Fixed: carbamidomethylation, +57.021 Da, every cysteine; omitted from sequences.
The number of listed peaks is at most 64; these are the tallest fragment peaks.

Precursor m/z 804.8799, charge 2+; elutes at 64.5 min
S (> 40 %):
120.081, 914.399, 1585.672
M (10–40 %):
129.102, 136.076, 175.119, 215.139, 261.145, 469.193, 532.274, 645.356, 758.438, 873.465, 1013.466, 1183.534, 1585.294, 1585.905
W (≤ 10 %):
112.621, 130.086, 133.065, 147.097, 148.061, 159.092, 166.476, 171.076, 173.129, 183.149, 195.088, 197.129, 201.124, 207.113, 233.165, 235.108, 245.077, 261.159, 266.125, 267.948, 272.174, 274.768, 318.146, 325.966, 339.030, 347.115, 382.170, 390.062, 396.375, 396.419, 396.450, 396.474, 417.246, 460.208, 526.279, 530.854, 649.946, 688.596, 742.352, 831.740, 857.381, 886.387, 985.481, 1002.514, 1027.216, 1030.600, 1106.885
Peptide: HQLFTDDGVTSFIE
Conf.: 99%
Modified residues: none
Precursor error: -0.9 ppm
Intensity explained: 37%
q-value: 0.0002
Observed mass: 1607.745 Da
Order not shown by the fragments: H1-Q2, L3-F4, T5-D6, T10-F12
Peak identities:
immonium F	120.081
y1+	148.061
y2+	261.145
b2+	266.125
b4+	526.279
b6+	742.352
b7+	857.381
b8+	914.399
a9+	985.481
b9+	1013.466
b11-H2O+	1183.534

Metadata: The sample was prepared from Schistosoma mansoni. Sample details: material: esophageal fragment; time: adult, 45 days after mouse infection. Proteins were proteolysed with trypsin.